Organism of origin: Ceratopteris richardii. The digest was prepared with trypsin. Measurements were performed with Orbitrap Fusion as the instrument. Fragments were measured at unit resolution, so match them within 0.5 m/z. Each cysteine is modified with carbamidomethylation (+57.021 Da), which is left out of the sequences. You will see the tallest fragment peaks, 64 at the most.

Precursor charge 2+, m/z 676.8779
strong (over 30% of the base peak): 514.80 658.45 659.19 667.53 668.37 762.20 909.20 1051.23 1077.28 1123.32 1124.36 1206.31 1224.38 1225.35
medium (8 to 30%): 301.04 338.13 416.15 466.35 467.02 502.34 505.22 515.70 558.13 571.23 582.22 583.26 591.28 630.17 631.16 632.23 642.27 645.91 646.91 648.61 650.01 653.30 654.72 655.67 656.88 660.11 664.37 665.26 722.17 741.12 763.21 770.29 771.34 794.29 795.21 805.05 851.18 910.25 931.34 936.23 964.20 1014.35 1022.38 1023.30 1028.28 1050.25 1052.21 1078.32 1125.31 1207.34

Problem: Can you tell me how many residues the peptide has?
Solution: 11 residues.

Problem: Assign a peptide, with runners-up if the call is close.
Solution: KTTLFMELIEK 0.99

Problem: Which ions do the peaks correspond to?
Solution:
416.15 → a4
591.28 → b5
667.53 → p-H2O^2+
722.17 → b6
762.20 → y6
851.18 → b7
909.20 → y7
910.25 → y7 iso1
964.20 → b8
1022.38 → y8
1023.30 → y8 iso1
1077.28 → b9
1078.32 → b9 iso1
1123.32 → y9
1206.31 → b10
1207.34 → b10 iso1
1224.38 → y10
1225.35 → y10 iso1

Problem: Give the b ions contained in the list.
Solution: b5, b6, b7, b8, b9 and b10.

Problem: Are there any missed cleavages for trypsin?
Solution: 1, on the C-terminal side of K1.

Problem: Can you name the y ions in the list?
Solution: y6, y7, y8, y9 and y10.

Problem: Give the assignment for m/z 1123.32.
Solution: Ion y9 is the peak at m/z 1123.32: the last 9 residues (TLFMELIEK), charge 1+.